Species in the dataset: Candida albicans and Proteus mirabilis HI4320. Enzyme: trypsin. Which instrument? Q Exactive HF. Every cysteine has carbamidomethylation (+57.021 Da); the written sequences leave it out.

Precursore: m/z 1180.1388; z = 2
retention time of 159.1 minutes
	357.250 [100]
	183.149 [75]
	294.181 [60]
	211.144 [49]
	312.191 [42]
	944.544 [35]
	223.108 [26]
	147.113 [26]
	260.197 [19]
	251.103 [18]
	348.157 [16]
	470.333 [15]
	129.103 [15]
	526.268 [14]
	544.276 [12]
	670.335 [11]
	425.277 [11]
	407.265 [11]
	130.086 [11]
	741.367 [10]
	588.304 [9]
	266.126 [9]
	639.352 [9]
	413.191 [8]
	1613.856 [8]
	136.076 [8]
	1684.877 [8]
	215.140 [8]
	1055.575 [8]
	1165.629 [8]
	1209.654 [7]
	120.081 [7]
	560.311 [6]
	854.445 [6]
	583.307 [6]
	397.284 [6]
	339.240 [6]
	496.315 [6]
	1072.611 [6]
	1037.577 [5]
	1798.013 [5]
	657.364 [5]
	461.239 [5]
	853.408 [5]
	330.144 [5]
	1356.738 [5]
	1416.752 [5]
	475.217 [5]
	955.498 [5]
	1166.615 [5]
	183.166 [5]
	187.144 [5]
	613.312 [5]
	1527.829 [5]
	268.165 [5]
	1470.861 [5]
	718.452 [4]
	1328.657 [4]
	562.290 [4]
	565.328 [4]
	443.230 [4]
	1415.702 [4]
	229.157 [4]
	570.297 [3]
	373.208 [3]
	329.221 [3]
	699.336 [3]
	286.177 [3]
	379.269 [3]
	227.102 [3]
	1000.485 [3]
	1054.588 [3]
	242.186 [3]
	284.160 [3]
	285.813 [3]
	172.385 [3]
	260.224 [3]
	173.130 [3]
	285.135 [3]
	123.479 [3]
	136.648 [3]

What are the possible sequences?
#1 SYPITIASGLFHQPETFLPLK | 99%

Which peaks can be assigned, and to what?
{"y3+": 357.250, "int(PI-CO)": 183.149, "int(PIT-H2O)": 294.181, "int(PI)": 211.144, "int(PIT)": 312.191, "y8+": 944.544, "a2+": 223.108, "y1+": 147.113, "y2+": 260.197, "b2+": 251.103, "b3+": 348.157, "y4+": 470.333, "y1-H2O+": 129.103, "b5-H2O+": 544.276, "int(PITI)": 425.277, "y1-NH3+": 130.086, "int(PETFL)": 588.304, "int(HQ)": 266.126, "int(FHQ)": 413.191, "y14+": 1613.856, "imm(Y)": 136.076, "y15+": 1684.877, "int(IT)": 215.140, "y9-NH3+": 1055.575, "y10+": 1209.654, "imm(F)": 120.081, "y3-H2O+": 339.240, "int(PITIA)": 496.315, "y9+": 1072.611, "y16+": 1798.013, "b6-H2O+": 657.364, "b4+": 461.239, "b3-H2O+": 330.144, "y11+": 1356.738, "int(PETF)": 475.217, "int(IT-CO)": 187.144, "int(TIA-H2O)": 268.165, "y6+": 718.452, "b5+": 562.290, "b4-H2O+": 443.230, "int(TIAS)": 373.208, "int(TIA)": 286.177, "int(PE)": 227.102, "y9-H2O+": 1054.588, "y2-H2O+": 242.186, "int(FH)": 285.135}

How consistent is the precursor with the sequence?
Calculated m/z: 1180.1385; error: +0.3 ppm.

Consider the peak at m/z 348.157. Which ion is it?
m/z 348.157 represents b3+, namely the first 3 residues (SYP), charge 1+.

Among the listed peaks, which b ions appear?
b2, b3, b4 and b5.

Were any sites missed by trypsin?
There are none.